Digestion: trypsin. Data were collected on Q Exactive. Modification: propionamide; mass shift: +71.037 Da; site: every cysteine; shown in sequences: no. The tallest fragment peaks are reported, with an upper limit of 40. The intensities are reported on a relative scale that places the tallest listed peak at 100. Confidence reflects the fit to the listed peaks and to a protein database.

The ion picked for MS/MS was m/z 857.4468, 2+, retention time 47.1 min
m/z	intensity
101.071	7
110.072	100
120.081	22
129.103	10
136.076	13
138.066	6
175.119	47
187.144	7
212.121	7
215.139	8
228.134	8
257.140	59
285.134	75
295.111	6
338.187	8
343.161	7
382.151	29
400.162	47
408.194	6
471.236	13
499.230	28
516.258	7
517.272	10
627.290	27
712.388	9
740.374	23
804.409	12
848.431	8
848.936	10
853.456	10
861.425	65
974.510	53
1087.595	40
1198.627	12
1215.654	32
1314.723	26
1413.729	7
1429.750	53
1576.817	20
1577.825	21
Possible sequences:
- HFDVQLLGGMVLNDR, probability 99%
Modified residues: none
Calculated mass: 1712.8668 Da
Mass error: +7.1 ppm
Share of listed intensity explained: 90%
Cleavages seen: 10 of 14
Observed mass: 1712.879 Da
Residues the ladder does not order: G9-V11, L12-D14
Annotation: 101.071 (immonium Q), 110.072 (immonium H), 120.081 (immonium F), 175.119 (y1), 228.134 (int VQ), 257.140 (a2), 285.134 (b2), 343.161 (int DVQ), 382.151 (b3-H2O), 400.162 (b3), 471.236 (a4), 499.230 (b4), 517.272 (y4), 627.290 (b5), 740.374 (b6), 804.409 (y7), 848.431 (precursor-H2O²⁺), 848.936 (precursor-NH3²⁺), 853.456 (b7), 861.425 (y8), 974.510 (y9), 1087.595 (y10), 1198.627 (y11-NH3), 1215.654 (y11), 1314.723 (y12), 1429.750 (y13), 1576.817 (y14), 1577.825 (y14+i)